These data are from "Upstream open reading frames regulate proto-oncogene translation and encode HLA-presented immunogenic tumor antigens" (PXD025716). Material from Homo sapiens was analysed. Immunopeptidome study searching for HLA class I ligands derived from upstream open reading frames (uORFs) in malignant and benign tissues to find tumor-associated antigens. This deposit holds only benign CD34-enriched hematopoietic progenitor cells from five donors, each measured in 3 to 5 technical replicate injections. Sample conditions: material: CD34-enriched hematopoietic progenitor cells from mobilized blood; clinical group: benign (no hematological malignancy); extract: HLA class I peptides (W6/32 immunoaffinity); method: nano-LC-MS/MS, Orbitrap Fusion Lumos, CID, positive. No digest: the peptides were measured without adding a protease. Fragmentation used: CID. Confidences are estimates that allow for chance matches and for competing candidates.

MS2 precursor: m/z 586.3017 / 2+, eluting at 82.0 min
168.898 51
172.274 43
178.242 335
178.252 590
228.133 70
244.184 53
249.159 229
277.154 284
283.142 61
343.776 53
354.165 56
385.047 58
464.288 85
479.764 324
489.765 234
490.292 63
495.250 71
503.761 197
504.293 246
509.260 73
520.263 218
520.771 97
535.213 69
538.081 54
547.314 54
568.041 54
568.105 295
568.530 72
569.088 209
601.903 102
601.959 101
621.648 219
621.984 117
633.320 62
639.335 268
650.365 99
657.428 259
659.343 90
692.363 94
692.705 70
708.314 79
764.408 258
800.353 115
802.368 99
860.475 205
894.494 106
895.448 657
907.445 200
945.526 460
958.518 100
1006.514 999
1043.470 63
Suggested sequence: IYNMWVSLF-(-0.98)
Estimated confidence: 90%
Modified residues: amidation on the C-terminus
Monoisotopic mass: 1170.5896 Da
Precursor mass error: -0.6 ppm
Share of listed intensity explained: 16%
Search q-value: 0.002
Taxon: Homo sapiens
Measured neutral mass: 1170.589 Da
Order not fixed by the main ion series: I1-Y2, N3-M4, V6-F9
Ion assignments: 895.448 (y7), 277.154 (b2), 249.159 (a2), 650.365 (y5), 464.288 (y4), 708.314 (b5)